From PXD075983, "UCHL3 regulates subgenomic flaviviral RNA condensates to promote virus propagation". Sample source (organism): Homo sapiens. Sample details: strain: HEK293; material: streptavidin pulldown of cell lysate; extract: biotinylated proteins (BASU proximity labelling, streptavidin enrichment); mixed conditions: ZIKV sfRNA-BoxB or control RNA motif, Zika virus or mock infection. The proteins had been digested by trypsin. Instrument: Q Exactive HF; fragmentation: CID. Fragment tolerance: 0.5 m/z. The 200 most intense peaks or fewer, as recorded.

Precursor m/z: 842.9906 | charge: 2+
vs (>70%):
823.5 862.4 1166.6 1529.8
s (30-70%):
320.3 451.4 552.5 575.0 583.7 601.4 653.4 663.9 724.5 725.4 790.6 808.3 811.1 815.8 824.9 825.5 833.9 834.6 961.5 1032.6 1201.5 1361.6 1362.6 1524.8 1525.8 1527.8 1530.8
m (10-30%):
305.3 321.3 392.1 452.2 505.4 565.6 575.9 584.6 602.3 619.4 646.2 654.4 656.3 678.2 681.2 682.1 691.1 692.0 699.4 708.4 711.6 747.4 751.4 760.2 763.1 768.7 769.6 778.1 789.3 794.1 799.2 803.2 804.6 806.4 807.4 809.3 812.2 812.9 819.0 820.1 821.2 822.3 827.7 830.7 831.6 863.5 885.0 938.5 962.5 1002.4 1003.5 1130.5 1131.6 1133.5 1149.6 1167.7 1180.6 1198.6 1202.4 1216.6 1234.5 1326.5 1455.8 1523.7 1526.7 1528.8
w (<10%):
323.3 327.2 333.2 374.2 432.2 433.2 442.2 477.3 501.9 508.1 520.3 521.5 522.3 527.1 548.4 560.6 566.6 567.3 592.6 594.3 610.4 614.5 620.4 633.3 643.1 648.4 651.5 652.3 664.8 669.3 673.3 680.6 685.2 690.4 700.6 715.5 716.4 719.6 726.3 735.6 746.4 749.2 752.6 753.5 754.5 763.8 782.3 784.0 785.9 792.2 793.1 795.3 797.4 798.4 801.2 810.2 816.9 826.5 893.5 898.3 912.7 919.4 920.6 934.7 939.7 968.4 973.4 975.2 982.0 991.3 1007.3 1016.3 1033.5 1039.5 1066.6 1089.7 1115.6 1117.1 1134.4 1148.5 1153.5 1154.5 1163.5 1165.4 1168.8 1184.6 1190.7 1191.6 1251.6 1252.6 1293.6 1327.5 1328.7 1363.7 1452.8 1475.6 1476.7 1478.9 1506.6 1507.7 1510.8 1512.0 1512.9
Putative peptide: (tmtpro)-SLNQDVATTK(tmtpro), probability 0.99
PTMs: a TMTpro tag on the N-terminus and a TMTpro tag on K10; Molecular formula: C60[13C]14H127N15[15N]4O24; Mass error: +0.8 ppm; Bond coverage: 9 of 9; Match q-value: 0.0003; Neutral mass: 1683.967 Da
Labelled peaks: 862.4 [b5], 823.5 [y5], 601.4 [b3-H2O], 653.4 [y3], 724.5 [y4], 451.4 [y1], 1032.6 [b7], 833.9 [prec-H2O^2+], 961.5 [b6], 552.5 [y2], 747.4 [b4], 938.5 [y6], 1133.5 [b8], 619.4 [b3], 1180.6 [y8], 654.4 [y3 isotope], 863.5 [b5 isotope], 505.4 [b2], 392.1 [b1], 452.2 [y1 isotope], 962.5 [b6 isotope], 1066.6 [y7], 1115.6 [b8-H2O], 1293.6 [y9], 1134.4 [b8 isotope], 620.4 [b3 isotope], 1033.5 [b7 isotope], 477.3 [a2]